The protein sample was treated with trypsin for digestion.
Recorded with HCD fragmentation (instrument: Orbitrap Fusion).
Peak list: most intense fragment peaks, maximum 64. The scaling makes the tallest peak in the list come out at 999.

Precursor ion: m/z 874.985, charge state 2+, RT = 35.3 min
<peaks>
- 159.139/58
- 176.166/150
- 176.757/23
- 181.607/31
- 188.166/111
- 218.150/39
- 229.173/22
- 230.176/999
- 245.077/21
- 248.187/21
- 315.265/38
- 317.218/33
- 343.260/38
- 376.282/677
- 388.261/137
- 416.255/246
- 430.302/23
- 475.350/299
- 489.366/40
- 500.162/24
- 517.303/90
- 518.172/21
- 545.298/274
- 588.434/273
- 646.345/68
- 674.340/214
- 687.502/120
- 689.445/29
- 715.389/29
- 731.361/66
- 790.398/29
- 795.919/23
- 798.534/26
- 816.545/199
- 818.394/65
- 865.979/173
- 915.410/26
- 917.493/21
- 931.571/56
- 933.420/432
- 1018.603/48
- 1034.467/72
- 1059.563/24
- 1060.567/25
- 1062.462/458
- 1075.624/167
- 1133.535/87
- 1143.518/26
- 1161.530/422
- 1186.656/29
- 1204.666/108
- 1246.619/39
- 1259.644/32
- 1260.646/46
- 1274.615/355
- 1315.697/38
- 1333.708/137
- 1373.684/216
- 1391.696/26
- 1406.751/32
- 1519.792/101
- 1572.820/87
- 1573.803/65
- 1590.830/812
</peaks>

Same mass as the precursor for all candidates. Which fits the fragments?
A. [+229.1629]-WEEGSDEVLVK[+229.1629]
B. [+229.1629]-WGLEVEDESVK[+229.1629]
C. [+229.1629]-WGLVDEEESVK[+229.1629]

[+229.1629]-WEEGSDEVLVK[+229.1629], listed as A.

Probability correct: 99%
Fragment ions: y1 376.282, y2 475.350, y3 588.434, y4 687.502, y5 816.545, y6 931.571, y7 1018.603, y8 1075.624, y9 1204.666, y10 1333.708, b1 416.255, b2 545.298, b3 674.340, b4 731.361, b5 818.394, b6 933.420, b7 1062.462, b8 1161.530, b9 1274.615, b10 1373.684, y5-H2O 798.534, y9-H2O 1186.656, y10-H2O 1315.697, b6-H2O 915.410, b8-H2O 1143.518, a1 388.261, a2 517.303, a3 646.345, a5 790.398, a7 1034.467, a8 1133.535, a9 1246.619, precursor-H2O²⁺ 865.979, internal-DE 245.077